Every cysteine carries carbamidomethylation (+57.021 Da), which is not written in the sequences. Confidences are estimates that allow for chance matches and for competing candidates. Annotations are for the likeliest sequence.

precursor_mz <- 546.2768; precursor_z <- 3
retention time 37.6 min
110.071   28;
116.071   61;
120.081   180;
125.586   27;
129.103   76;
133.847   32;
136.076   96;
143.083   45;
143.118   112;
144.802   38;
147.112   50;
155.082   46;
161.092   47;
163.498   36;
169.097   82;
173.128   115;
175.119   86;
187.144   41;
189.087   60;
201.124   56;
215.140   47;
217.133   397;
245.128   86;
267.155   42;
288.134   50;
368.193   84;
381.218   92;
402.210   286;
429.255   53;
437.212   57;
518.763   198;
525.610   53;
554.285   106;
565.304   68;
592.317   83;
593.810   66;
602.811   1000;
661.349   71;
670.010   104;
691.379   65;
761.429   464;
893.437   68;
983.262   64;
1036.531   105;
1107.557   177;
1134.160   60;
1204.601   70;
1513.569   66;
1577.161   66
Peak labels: 175.12: y1 +R, 437.21: y3 +FD, 565.30: y4 +K, 761.43: y6 +PV, 381.22: y6++, 1036.53: y9 +SGM, 518.76: y9++, 1107.56: y10 +A, 554.29: y10++, 1204.60: y11 +P, 602.81: y11++, 189.09: b2 +TS, 593.81: y11-H2O++, 161.09: a2, 169.10: int(PA), 217.13: int(PF-CO), 245.13: int(PF), 120.08: imm F
Candidate: TSPFPASGMPVKFDR 99%
Modified residues: none
Precursor mass error: +0.4 ppm
Explained intensity: 61%
Cleavages seen: 8 of 14
Source protein: Collagen alpha-2(VIII) chain (COL8A2, P25067)
Order not shown by the fragments: T1-S2, P3-F4, S7-M9, P10-V11, F13-D14

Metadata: In terms of species, the sample is from Homo sapiens. Fragmentation = HCD.